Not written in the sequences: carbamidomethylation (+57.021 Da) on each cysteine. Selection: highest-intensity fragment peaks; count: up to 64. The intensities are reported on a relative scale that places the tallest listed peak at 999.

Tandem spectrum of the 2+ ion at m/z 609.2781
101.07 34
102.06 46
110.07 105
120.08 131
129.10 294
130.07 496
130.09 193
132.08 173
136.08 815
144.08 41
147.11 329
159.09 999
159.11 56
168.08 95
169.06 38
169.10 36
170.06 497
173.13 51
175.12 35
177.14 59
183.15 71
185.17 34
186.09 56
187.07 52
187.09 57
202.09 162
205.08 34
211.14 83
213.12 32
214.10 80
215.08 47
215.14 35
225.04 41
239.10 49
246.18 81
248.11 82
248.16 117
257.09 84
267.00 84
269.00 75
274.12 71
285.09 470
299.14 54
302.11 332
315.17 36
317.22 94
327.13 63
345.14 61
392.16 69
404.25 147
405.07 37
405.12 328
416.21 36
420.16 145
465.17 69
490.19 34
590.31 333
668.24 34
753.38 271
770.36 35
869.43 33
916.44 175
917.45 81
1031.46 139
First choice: WDYYGESAVK, probability 99%
Calculated mass: 1216.5401 Da
Matched intensity: 52%
Cleavages seen: 8 of 9
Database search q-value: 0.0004
Protein: Oxysterol-binding protein related protein (DASC09_052910, A0AAV5QTU9)
Position in protein: 1033-1042
Order not fixed by the main ion series: G5-E6
Peak labels:
102.06	immonium E
129.10	y1-H2O
130.09	y1-NH3
136.08	immonium Y
147.11	y1
159.09	immonium W
169.06	internal GE-H2O
187.07	internal GE
246.18	y2
274.12	a2
299.14	internal YY-CO
302.11	b2
317.22	y3
327.13	internal YY
345.14	internal GESA
404.25	y4
465.17	b3
590.31	y6
753.38	y7
916.44	y8
1031.46	y9

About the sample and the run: Sample from Saccharomycopsis capsularis. Recorded for this sample: strain: NRRL Y-17639; genotype: tRNA-Leu(CAG) deletion; material: cells; medium: YPD agar; time: 3 days vegetative growth. Proteolysis: trypsin. The measurements were made on Q Exactive. Fragments with a clear isotope pattern were recalculated as singly charged ions.